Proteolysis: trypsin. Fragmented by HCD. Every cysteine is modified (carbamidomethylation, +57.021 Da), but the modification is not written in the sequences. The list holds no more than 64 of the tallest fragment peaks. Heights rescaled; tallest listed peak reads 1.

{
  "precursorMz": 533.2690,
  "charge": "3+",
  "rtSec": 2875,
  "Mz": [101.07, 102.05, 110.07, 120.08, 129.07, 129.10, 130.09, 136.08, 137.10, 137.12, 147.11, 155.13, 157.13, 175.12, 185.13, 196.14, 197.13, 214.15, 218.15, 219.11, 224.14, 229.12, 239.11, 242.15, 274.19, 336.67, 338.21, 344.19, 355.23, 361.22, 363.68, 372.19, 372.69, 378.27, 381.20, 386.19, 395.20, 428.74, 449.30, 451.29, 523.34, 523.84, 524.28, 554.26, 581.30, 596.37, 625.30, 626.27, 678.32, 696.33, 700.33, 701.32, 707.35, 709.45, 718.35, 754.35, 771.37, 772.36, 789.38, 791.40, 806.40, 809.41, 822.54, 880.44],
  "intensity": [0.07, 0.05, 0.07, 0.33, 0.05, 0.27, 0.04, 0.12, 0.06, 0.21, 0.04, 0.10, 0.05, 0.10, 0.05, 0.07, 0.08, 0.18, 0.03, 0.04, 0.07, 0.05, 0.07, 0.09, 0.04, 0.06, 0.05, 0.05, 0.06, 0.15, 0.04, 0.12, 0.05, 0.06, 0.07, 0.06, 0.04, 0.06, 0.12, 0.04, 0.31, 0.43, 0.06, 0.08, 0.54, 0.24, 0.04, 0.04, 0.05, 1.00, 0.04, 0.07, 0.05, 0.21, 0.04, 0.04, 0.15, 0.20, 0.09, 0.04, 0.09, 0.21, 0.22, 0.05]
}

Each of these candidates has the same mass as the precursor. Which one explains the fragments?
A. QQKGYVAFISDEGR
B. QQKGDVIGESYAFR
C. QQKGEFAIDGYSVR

Answer: C
Count of matched b and y ions: 1 for A, 2 for B and 11 for C.

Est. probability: 0.99
Fragment assignments: 101.07 a1+; 102.05 imm E; 120.08 imm F; 136.08 imm Y; 157.13 AI-CO internal; 175.12 y1+; 185.13 AI internal; 219.11 FA internal; 229.12 ID internal; 239.11 b2-H2O+; 274.19 y2+; 344.19 y3-NH3+; 361.22 y3+; 386.19 b7-H2O++; 395.20 b7++; 524.28 y4+; 554.26 b5-NH3+; 581.30 y5+; 678.32 y6-H2O+; 696.33 y6+; 700.33 b6-H2O+; 701.32 b6-NH3+; 718.35 b6+; 771.37 b7-H2O+; 772.36 b7-NH3+; 789.38 b7+; 791.40 y7-H2O+; 809.41 y7+; 880.44 y8+